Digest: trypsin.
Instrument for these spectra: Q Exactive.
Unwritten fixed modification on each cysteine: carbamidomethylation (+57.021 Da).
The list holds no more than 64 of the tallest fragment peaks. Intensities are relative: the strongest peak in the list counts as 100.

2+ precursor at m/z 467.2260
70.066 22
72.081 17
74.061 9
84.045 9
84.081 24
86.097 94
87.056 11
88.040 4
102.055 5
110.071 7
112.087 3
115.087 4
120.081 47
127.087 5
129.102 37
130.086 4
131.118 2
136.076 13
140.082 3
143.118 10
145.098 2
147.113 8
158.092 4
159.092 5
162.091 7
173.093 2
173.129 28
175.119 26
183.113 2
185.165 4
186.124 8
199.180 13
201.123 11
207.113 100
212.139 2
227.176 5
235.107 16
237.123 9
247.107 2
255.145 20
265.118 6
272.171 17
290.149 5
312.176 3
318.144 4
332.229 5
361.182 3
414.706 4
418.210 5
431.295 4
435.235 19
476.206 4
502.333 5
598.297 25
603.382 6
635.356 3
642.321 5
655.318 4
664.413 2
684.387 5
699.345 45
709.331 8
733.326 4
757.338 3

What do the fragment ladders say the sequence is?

For the precursor at m/z 467.2260 in charge state 2+, the neutral mass is 932.437 Da.

y series, C-terminal residue first, counted from water plus a proton (19.018):
y1 175.119: +156.101 = R
y2 272.171: +97.052 = P
y3 435.235: +163.064 = Y
y4 598.297: +163.062 = Y
y5 699.345: +101.048 = T
Spacing between the final y ion and MH+: 234.10 = perhaps A + Y, or F + S, or H + P (order unknown)

Sequence with mass gaps: (234.10 Da)TYYPR.

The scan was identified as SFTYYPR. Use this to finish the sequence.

- SF: calculated 234.100, observed 234.10
Total: 932.439 Da calculated, 932.437 Da from the precursor.

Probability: 0.99
Explained peaks: 70.066 -> imm. P; 74.061 -> imm. T; 112.087 -> imm. R-17; 120.081 -> imm. F; 136.076 -> imm. Y; 158.092 -> y(1)-17; 175.119 -> y(1); 207.113 -> a(2); 235.107 -> b(2); 237.123 -> int(TY-28); 247.107 -> int(TY-18); 255.145 -> y(2)-17; 265.118 -> int(TY); 272.171 -> y(2); 318.144 -> b(3)-18; 414.706 -> y(6)-18^2; 418.210 -> y(3)-17; 435.235 -> y(3); 598.297 -> y(4); 699.345 -> y(5)